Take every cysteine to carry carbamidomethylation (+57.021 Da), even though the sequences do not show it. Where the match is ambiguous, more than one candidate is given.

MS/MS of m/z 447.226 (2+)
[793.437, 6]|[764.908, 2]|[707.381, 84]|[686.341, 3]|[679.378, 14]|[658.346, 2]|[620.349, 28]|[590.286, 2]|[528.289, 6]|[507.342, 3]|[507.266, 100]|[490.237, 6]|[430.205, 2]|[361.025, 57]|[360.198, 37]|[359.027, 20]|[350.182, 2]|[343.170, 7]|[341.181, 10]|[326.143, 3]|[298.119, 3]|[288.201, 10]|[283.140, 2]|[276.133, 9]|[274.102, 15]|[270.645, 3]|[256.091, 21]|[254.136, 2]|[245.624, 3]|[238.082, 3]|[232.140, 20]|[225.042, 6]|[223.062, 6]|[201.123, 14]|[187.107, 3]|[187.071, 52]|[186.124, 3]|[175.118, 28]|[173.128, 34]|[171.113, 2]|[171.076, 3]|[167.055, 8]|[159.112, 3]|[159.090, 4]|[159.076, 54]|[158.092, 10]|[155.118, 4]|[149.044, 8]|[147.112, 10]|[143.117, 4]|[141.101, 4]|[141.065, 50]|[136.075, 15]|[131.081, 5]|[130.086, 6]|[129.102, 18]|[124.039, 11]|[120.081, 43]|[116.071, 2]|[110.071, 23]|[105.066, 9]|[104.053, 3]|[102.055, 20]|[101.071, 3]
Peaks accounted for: 507.27 (y4), 707.38 (y6), 159.08 (a2), 187.07 (b2), 120.08 (imm. F), 360.20 (y3), 173.13 (int SL-CO), 620.35 (y5), 175.12 (y1), 256.09 (b3-H2O), 102.06 (imm. E), 232.14 (y2), 274.10 (b3), 201.12 (int SL), 158.09 (y1-NH3), 276.13 (int FQ), 343.17 (y3-NH3), 490.24 (y4-NH3), 245.62 (y4-NH3 2+), 101.07 (imm. Q), 254.14 (y4 2+)
Ranking:
1. GESLFQGR, 99%
Modifications: none
Molecular formula: C38H60N12O13
Monoisotopic mass: 892.4403 Da
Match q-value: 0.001
Taxon: Homo sapiens
Observed mass: 892.437 Da
Order not shown by the fragments: G1-E2

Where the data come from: Species: Homo sapiens. Conditions of this sample: material: tumor tissue; clinical group: adamantinomatous craniopharyngioma. Digestion: trypsin. Data were collected with HCD fragmentation on Q Exactive Plus.